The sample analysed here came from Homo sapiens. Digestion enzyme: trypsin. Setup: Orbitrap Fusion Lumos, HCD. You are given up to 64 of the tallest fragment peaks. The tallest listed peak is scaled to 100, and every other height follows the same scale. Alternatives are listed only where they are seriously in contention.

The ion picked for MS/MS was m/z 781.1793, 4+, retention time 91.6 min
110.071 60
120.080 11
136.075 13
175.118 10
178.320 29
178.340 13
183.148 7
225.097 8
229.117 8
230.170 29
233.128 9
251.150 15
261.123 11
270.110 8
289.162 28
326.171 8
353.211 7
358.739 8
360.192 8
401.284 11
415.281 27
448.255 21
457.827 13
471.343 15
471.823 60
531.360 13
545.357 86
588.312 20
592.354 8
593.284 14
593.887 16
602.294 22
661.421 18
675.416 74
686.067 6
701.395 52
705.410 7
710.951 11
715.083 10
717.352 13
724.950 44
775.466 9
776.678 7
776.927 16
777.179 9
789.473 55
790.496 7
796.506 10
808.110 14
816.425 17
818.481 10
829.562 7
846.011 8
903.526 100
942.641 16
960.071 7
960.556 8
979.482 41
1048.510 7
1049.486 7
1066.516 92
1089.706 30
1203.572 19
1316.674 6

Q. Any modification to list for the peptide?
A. Reportable modification: yes; a TMT 6/10/11-plex tag on the N-terminus and a TMT 6/10/11-plex tag on K2.

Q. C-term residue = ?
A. Arginine, i.e. R.

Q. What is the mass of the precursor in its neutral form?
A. 3120.688 Da [(m/z − 1.00728) × 4].

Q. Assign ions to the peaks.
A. 175.118: y1 +R, 289.162: y2 +N, 588.312: y5 +GIE, 701.395: y6 +L, 816.425: y7 +D, 979.482: y8 +Y, 1066.516: y9 +S, 1203.572: y10 +H, 602.294: y10++, 1316.674: y11 +L, 358.739: b2++ +(tmt)-EK(tmt), 829.562: b3 +L, 415.281: b3++, 942.641: b4 +I, 471.823: b4++, 1089.706: b5 +F, 545.357: b5++, 593.887: b6++ +P, 675.416: b7++ +Y, 724.950: b8++ +V, 789.473: b9++ +E, 846.011: b10++ +L, 903.526: b11++ +D, 960.071: b12++ +L, 686.067: b13+++ +H, 715.083: b14+++ +S, 1048.510: y9-H2O, 1049.486: y9-NH3, 593.284: y10-H2O++, 776.678: parent-H2O++++, 776.927: parent-NH3++++, 225.097: int. HS, 229.117: int. VE, 233.128: int. PY-CO, 251.150: int. LH, 261.123: int. PY, 360.192: int. PYV, 110.071: Imm-H, 120.080: Imm-F, 136.075: Imm-Y, 230.170: tag ion, 777.179: parent-NH3++++ isotope

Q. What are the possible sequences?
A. (tmt)-EK(tmt)LIFPYVELDLHSYDLGIENR
Match confidence: confident

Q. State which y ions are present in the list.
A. y1, y2, y5, y6, y7, y8, y9, y10 and y11.